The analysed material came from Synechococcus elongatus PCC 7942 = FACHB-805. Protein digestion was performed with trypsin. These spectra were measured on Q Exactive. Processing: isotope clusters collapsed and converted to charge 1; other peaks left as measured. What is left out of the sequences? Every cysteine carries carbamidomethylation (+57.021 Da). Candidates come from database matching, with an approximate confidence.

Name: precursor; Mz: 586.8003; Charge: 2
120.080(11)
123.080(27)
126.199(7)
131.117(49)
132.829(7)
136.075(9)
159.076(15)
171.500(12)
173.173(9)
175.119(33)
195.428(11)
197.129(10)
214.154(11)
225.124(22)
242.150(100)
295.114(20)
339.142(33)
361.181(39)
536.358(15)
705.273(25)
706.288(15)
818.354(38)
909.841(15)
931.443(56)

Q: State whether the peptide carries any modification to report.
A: Negative.

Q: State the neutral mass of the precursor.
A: First m/z − 1.00728, then × 2: 1171.586 Da.

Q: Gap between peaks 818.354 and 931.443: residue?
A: The gap amounts to 113.089; the matching residue is leucine or isoleucine (L/I) at residue mass 113.084.

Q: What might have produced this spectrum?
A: IQILNDDGER [very strong]

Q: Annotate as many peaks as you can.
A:
175.12: y1
214.15: a2
225.12: b2-NH3
242.15: b2
361.18: y3
705.27: y6
818.35: y7
931.44: y8

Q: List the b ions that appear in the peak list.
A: b2.

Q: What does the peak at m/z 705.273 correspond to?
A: The signal at m/z 705.273 is annotated y6: the last 6 residues (NDDGER), charge 1+.